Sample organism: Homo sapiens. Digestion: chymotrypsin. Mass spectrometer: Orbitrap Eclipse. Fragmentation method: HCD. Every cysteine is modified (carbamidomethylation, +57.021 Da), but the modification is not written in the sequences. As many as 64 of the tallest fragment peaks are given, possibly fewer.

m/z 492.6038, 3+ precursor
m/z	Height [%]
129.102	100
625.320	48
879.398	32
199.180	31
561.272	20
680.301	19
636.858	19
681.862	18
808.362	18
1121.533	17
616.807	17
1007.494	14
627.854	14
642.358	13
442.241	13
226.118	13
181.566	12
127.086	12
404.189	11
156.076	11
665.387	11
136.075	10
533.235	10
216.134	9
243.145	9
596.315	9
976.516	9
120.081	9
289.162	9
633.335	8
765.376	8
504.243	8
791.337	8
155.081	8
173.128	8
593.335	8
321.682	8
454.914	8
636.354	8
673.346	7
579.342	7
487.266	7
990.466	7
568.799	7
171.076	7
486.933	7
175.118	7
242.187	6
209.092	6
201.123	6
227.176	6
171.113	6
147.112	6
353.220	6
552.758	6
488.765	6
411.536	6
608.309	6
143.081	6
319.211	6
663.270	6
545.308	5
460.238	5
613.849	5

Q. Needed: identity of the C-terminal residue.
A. It is asparagine (N).

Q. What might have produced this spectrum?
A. LLKNKAQFEDRN - 99%

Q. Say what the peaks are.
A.
| m/z | ion |
|---|---|
| 289.16 | y2 |
| 404.19 | y3 |
| 533.24 | y4 |
| 680.30 | y5 |
| 808.36 | y6 |
| 879.40 | y7 |
| 1007.49 | y8 |
| 1121.53 | y9 |
| 561.27 | y9++ |
| 625.32 | y10++ |
| 681.86 | y11++ |
| 454.91 | y11+++ |
| 227.18 | b2 |
| 663.27 | y5-NH3 |
| 791.34 | y6-NH3 |
| 990.47 | y8-NH3 |
| 552.76 | y9-NH3++ |
| 616.81 | y10-NH3++ |
| 673.35 | y11-NH3++ |
| 199.18 | a2 |
| 486.93 | p-NH3+++ |
| 242.19 | internal-LK |
| 243.15 | internal-KN |
| 442.24 | internal-NKAQ |
| 120.08 | immonium F |
| 487.27 | p-NH3+++ isotope |